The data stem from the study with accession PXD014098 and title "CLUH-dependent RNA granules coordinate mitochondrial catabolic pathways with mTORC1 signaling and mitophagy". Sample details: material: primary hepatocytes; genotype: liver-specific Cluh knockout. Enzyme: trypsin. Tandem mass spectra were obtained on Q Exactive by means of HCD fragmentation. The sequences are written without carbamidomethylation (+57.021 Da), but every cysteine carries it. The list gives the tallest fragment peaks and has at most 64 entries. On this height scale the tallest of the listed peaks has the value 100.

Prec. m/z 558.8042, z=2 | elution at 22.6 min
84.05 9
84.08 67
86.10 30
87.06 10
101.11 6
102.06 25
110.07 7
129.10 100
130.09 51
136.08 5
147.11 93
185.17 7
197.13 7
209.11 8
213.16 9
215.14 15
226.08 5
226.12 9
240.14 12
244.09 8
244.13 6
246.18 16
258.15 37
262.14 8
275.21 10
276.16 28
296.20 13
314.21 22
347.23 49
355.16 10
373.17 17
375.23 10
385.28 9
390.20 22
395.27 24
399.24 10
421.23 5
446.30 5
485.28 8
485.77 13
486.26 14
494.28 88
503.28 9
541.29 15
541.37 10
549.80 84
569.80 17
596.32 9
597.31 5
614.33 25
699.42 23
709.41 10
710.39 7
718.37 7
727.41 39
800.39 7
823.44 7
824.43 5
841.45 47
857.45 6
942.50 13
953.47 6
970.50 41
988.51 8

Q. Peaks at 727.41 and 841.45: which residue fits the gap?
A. Here the gap is 114.04, a match for asparagine (N) with its residue mass of 114.04.

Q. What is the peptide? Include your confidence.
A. EIRSQLNEK - near certain, 99%

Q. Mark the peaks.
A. 84.05 = imm. E-H2O | 84.08 = imm. K-NH3 | 86.10 = imm. L/I | 87.06 = imm. N | 101.11 = imm. K | 102.06 = a1 | 129.10 = y1-H2O | 130.09 = y1-NH3 | 147.11 = y1 | 215.14 = a2 | 226.08 = int. NE-H2O | 244.09 = int. NE | 258.15 = y2-H2O | 276.16 = y2 | 373.17 = y3-NH3 | 390.20 = y3 | 399.24 = b3 | 421.23 = b7^2 | 485.77 = y8-NH3^2 | 494.28 = y8^2 | 503.28 = y4 | 549.80 = parent-H2O^2 | 596.32 = b5-H2O | 614.33 = b5 | 699.42 = a6 | 709.41 = b6-H2O | 718.37 = y6 | 727.41 = b6 | 823.44 = b7-H2O | 824.43 = b7-NH3 | 841.45 = b7 | 857.45 = y7-NH3 | 942.50 = a8 | 953.47 = b8-NH3 | 970.50 = b8

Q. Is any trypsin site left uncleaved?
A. The chain stayed uncut after R3, which makes 1.

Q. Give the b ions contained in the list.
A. b3, b5, b6, b7 and b8.

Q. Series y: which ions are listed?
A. y1, y2, y3, y4, y6 and y8.